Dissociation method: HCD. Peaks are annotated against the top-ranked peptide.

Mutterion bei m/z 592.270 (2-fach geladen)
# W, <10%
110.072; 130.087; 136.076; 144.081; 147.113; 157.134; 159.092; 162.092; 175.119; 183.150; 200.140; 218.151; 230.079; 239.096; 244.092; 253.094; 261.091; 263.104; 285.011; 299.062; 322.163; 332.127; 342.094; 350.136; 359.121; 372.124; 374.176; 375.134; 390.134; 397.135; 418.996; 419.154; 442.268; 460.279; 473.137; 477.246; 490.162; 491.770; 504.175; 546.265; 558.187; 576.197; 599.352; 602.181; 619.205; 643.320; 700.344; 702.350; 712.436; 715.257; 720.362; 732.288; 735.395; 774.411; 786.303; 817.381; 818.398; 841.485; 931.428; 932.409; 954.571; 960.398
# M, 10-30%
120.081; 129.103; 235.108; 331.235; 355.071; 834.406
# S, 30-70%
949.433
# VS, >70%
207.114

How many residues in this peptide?
It contains 10 residues.

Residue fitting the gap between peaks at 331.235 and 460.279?
Observed difference: 129.044. Matching residue: glutamate (E). Residue mass: 129.043.

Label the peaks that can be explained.
y1 (147.113); y2 (218.151); y3 (331.235); y4 (460.279); y6 (720.362); y7 (834.406); y8 (949.433); b2 (235.108); b3 (350.136); y1-H2O (129.103); y1-NH3 (130.087); y2-H2O (200.140); y4-H2O (442.268); y6-H2O (702.350); y7-NH3 (817.381); y8-H2O (931.428); y8-NH3 (932.409); b3-H2O (332.127); b5-NH3 (576.197); a2 (207.114); int(DN) (230.079); int(NE) (244.092); int(EM) (261.091); int(FD) (263.104); int(DNE) (359.121); int(EME-H2O) (372.124); int(MEL) (374.176); int(NEM) (375.134); int(EME) (390.134); int(DNEM) (490.162); int(NEME) (504.175); imm F (120.081)

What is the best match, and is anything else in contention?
{"SFDNEMELAK": "99%"}